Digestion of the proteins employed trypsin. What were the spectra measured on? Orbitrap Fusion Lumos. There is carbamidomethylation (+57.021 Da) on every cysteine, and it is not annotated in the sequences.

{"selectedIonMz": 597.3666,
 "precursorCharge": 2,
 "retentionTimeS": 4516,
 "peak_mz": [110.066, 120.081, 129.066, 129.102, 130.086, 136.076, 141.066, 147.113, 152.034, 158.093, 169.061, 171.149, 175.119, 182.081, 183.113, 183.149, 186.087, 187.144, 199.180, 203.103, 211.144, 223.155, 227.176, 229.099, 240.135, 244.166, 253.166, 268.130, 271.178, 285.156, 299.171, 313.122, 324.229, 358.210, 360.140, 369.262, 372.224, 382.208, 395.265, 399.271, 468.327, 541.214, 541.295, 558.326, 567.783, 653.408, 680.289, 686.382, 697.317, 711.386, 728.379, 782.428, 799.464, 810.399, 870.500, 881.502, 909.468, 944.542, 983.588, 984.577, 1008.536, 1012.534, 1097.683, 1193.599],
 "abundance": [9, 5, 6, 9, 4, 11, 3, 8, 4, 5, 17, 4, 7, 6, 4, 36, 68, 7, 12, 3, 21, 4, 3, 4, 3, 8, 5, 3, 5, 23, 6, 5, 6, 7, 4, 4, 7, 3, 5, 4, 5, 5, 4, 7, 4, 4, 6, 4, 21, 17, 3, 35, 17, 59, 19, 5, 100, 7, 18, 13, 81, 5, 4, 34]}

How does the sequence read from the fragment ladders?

The neutral mass of the precursor (m/z 597.3666, 2+) is 1192.719 Da.

y ions: C-terminus first, starting mass water plus a proton (19.018):
y1 147.113: +128.095 = K
y2 244.166: +97.053 = P
y3 358.210: +114.044 = N
y5 558.326: +200.116 = a gap that fits L/I + S, or T + V (order open)
y6 686.382: +128.056 = Q
y7 799.464: +113.082 = L/I
y8 870.500: +71.036 = A
y9 983.588: +113.088 = L/I
Delta mass, final y ion to intact peptide (MH+): 210.14 = a gap that fits L/I + P (order open)

b series (read from the N-terminus; start 1.007, a proton):
b2 211.144: +210.137 = a gap that fits L/I + P (order open)
b3 324.229: +113.085 = L/I
b4 395.265: +71.036 = A

Combined: [210.137]LALQ[200.116]NPK. These steps give only the mass of each gap. L is written for L/I.

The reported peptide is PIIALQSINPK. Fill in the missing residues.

The gap of 210.137 is PI, calculated 210.137.
The gap of 200.116 is SI, calculated 200.116.
The peptide's calculated mass is 1192.718 Da.

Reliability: confident, 99%
What each peak is: 147.113 y1 | 244.166 y2 | 358.210 y3 | 558.326 y5 | 686.382 y6 | 799.464 y7 | 870.500 y8 | 983.588 y9 | 211.144 b2 | 324.229 b3 | 395.265 b4 | 129.102 y1-H2O | 130.086 y1-NH3 | 541.295 y5-NH3 | 183.149 a2